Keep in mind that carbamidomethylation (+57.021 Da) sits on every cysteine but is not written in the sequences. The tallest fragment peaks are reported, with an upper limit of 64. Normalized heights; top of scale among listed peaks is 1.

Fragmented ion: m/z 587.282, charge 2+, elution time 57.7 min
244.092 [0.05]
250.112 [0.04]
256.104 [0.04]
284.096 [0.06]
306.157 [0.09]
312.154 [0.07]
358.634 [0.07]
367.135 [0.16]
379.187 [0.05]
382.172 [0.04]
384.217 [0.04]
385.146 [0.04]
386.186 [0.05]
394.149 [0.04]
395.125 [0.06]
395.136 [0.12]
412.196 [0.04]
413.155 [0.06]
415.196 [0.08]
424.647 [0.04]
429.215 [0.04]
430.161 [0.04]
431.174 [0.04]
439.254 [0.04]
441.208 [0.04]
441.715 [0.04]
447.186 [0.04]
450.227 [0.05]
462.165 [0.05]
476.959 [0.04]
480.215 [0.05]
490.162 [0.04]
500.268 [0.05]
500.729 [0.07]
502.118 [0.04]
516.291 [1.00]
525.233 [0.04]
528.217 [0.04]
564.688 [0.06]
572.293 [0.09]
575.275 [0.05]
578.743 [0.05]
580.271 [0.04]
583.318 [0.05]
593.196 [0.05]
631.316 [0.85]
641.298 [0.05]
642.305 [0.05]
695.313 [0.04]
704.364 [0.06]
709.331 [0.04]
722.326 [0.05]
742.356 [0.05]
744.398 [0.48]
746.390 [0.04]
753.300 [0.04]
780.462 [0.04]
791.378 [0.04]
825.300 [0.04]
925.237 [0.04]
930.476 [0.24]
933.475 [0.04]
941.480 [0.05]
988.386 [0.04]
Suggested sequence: ENWIDPLMR [about even, 50%]; or ENWLDPLMR [about even, 50%]
Observed mass: 1172.549 Da
Fragment assignments (top candidate):
* 306.157 = y2
* 516.291 = y4
* 631.316 = y5
* 744.398 = y6
* 930.476 = y7
* 244.092 = b2
* 415.196 = internal-WID
* 439.254 = internal-IDPL

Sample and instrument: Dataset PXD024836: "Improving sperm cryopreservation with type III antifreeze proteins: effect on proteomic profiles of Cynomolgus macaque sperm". Experimental condition: organism: Macaca fascicularis; material: sperm. Protease used: trypsin. The data come from timsTOF Pro.